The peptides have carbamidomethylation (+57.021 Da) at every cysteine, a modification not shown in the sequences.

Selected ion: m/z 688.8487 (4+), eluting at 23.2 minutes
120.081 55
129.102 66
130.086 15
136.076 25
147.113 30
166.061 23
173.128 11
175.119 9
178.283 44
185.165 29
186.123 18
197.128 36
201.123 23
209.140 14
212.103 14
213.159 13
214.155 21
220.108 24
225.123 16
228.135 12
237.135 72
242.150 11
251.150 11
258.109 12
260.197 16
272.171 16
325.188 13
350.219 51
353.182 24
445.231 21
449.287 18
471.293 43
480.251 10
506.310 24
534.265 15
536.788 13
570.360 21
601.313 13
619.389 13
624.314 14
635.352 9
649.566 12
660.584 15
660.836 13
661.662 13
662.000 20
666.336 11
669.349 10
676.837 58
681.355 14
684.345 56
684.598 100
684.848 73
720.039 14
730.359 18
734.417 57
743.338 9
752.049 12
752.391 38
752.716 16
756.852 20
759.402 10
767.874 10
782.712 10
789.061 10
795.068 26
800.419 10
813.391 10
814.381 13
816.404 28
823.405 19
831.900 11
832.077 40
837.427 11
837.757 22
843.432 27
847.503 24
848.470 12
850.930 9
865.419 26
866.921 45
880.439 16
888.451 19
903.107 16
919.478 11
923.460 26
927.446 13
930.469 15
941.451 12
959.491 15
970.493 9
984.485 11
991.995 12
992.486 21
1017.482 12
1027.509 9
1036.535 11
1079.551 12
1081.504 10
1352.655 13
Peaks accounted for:
ion	m/z
y1 +K	147.113
y6	759.402
y7 +E	888.451
y8 +A	959.491
y8 2+	480.251
y9 2+ +L	536.788
y10 2+ +E	601.313
y12 2+ +EE	730.359
y14 2+ +SV	823.405
y15 2+ +S	866.921
y16 2+ +L	923.460
y17 2+ +H	991.995
y17 3+	661.662
y18 2+ +A	1027.509
y20 3+ +SL	752.049
y21 3+ +E	795.068
y22 3+ +Q	837.757
b2 +QL	242.150
y1-H2O	129.102
y1-NH3	130.086
b2-NH3	225.123
b3-NH3	353.182
b6-H2O	681.355
b7-H2O	752.391
b8-H2O 2+	445.231
b14-NH3 2+	767.874
b15-H2O 2+	831.900
a2	214.155
prec-H2O 4+	684.345
prec-NH3 4+	684.598
y17 3+ isotope	662.000
prec-NH3 4+ isotope	684.848
Possible identities:
  QLQESLAHLSSVEEELAEARQQEK (99%)
Molecular formula: C115H190N34O44
Calculated mass: 2751.3675 Da
Intensity explained: 38%
Backbone bonds with an ion: 15 of 23
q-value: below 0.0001
Protein's organism: Mus musculus
Residues the ladder does not order: Q1-L2, S5-L6, S11-V12, A19-E23
Probably co-isolated: VHLVGIDIFTGKKYEDICPSTHNMDVPNIK, 5+, precursor 688.95. Ions: b2 237.135, y2 260.197, b3 350.219, b4 449.287, y4 471.293, b5 506.310, y5 570.360, b6 619.389, b7 734.417, b8 847.503, y8 930.469, y12 1352.655

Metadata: Derived from Mus musculus. Conditions of this sample: material: chromatoid body from testis; genotype: control (Smg6 floxed, Ngn3-Cre negative); extract: DDX4 immunoprecipitation (chromatoid body isolation). enzyme=trypsin. Acquired on LTQ Orbitrap Elite with HCD.